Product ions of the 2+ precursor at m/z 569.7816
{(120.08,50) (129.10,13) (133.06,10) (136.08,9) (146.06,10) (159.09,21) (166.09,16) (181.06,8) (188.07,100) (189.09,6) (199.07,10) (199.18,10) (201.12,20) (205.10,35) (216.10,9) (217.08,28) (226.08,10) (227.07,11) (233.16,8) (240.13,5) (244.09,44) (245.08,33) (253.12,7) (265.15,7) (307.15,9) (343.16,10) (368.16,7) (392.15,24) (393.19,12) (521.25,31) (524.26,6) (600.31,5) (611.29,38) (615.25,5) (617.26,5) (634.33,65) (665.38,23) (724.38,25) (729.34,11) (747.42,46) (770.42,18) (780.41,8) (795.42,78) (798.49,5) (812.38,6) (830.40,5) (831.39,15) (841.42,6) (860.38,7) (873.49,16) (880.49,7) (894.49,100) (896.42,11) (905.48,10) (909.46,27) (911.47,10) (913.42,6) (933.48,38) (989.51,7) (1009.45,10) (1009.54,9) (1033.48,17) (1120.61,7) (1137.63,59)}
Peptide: DEFLLQSRM
Posterior probability: 0.99
Runners-up: none in contention
Mods: none
Elemental formula: C49H79N13O16S
Matched intensity: 32%
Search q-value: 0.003
Measured neutral mass: 1137.549 Da
Peak assignments: {"120.08": "immonium F", "217.08": "a2", "227.07": "b2-H2O", "245.08": "b2", "392.15": "b3", "393.19": "y3", "521.25": "y4", "600.31": "b5-H2O", "634.33": "y5", "747.42": "y6", "894.49": "y7", "989.51": "b8"}
Probably co-isolated: DLNTRVAYW [z=2] - y1 205.10, b3 343.16, y2 368.16, b7 770.42, y6 795.42, y7 909.46, b8 933.48

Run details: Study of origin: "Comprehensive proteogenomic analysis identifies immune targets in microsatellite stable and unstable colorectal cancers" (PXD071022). Biological source: Homo sapiens. Sample details: material: primary tumor tissue (large intestine); clinical group: colorectal adenocarcinoma; extract: HLA class I peptides (W6/32 immunoprecipitation). Digestion protocol: none (no protease). Mass spectrometer: Orbitrap Ascend.